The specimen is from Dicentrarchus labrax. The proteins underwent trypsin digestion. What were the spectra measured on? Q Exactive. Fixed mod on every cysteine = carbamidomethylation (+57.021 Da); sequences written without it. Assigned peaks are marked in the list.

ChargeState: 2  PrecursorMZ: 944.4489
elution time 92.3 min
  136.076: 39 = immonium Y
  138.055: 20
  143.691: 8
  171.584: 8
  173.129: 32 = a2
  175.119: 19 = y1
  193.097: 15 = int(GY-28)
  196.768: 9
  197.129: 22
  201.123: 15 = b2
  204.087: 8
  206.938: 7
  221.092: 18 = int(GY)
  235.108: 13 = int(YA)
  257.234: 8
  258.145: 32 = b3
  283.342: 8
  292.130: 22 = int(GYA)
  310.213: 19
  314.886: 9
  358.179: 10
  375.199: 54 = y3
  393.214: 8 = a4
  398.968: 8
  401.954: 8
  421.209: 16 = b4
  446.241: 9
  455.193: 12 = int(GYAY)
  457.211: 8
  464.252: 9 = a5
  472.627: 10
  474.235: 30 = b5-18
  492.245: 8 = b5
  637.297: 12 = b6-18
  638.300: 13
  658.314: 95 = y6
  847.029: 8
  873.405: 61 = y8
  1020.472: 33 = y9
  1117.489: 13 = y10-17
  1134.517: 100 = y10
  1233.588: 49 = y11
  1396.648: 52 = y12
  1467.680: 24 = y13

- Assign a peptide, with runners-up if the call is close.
  SLGYAYVNFSQPADAER (prob. 0.99)

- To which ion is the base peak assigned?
  It is y10 at m/z 1134.517: the last 10 residues (NFSQPADAER), charge 1+.